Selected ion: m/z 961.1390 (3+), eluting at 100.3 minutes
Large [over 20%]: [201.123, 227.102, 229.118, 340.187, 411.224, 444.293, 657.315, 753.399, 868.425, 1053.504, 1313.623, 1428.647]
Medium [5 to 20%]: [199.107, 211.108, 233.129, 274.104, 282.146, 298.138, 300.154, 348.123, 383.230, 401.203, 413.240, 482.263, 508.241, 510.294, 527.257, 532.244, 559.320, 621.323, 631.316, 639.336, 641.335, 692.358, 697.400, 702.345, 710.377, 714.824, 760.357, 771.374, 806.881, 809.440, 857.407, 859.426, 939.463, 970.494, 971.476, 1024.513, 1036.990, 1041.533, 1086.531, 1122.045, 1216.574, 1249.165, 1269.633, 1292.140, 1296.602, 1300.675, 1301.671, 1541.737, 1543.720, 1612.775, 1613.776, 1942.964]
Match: EVAPELAVMTDIALDPYNAN[Deamidated]GHDGLVR - near certain
Mods: deamidation on N20 | Chemical formula: C125H197N33O43S | Intensity explained: 84% | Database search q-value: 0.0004 | Protein: Delta-aminolevulinic acid dehydratase (Pden_3809, A1B8N1) | Protein positions: 91-117 | Organism: Paracoccus denitrificans | Precursor neutral mass: 2880.395 Da | Residues the ladder does not order: E1-V2, P4-L6, D11-I12, G21-H22, G24-R27
Labelled peaks: 199.107 [int. PE-CO]; 201.123 [a2]; 211.108 [b2-H2O]; 227.102 [int. PE]; 229.118 [b2]; 282.146 [b3-H2O]; 298.138 [int. APE]; 300.154 [b3]; 340.187 [int. PEL]; 348.123 [int. MTD]; 401.203 [int. TDIA]; 411.224 [int. APEL]; 413.240 [int. ELAV]; 444.293 [y4]; 508.241 [b5-H2O]; 510.294 [int. PELAV]; 527.257 [y10^2]; 559.320 [y5]; 621.323 [b6-H2O]; 639.336 [b6]; 641.335 [int. PELAVM]; 657.315 [y12^2]; 692.358 [b7-H2O]; 710.377 [b7]; 714.824 [y13^2]; 753.399 [y7]; 771.374 [y14^2]; 806.881 [y15^2]; 809.440 [b8]; 868.425 [y8]; 939.463 [y9]; 971.476 [y18^2]; 1036.990 [y19^2]; 1041.533 [b10]; 1053.504 [y10]; 1086.531 [y20^2]; 1122.045 [y21^2]; 1216.574 [y11]; 1269.633 [b12]; 1296.602 [y12-NH3]; 1313.623 [y12]; 1428.647 [y13]; 1541.737 [y14]; 1612.775 [y15]; 1613.776 [y15 M+1]; 1942.964 [b18]

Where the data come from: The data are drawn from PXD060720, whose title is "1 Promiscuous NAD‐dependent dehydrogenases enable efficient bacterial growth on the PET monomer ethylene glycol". Source species: Paracoccus denitrificans SD1. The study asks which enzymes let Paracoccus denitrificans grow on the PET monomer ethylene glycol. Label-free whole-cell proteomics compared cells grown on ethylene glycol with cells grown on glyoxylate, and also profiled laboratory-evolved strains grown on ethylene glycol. The sample: material: cells. Cleavage enzyme: trypsin. The instrument in this experiment was Orbitrap Exploris 480; ions were fragmented by HCD.